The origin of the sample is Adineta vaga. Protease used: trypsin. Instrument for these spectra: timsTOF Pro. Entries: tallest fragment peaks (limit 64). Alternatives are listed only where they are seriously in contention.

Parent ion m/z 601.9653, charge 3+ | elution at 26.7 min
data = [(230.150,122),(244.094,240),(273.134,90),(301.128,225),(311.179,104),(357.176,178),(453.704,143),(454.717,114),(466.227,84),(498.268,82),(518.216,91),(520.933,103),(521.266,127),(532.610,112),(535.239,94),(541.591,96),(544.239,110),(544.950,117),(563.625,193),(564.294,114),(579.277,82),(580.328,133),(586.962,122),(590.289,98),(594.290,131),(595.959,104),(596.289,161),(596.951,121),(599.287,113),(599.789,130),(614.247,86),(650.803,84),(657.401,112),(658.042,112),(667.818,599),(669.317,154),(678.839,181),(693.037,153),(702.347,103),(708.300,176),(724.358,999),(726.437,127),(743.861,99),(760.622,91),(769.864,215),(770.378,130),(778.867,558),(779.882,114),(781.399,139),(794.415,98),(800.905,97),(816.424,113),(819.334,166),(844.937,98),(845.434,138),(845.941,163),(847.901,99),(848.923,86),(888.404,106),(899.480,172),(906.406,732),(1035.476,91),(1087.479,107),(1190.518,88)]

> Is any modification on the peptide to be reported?
Yes, it bears deamidation on N1.

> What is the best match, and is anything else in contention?
N[+0.9840]GAIIHYKPTEESDTK
Confidence: probable, 95%
Competing matches: nothing close

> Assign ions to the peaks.
230.15 [y2-H2O] | 244.09 [b3] | 273.13 [HY-CO internal] | 301.13 [HY internal] | 357.18 [b4] | 453.70 [y8++] | 498.27 [b9++] | 520.93 [y13+++] | 521.27 [y13+++ 13C] | 563.63 [y15+++] | 590.29 [b6-NH3] | 595.96 [parent-H2O+++] | 596.29 [parent-NH3+++] | 599.29 [y10++] | 599.79 [y10++ 13C] | 667.82 [y11++] | 669.32 [b12-NH3++] | 708.30 [y6] | 724.36 [y12++] | 769.86 [b14-H2O++] | 770.38 [b7] | 778.87 [b14++] | 816.42 [y14++] | 844.94 [y15++] | 845.43 [y15++ 13C] | 845.94 [y15++ 13C2] | 888.40 [y8-H2O] | 906.41 [y8]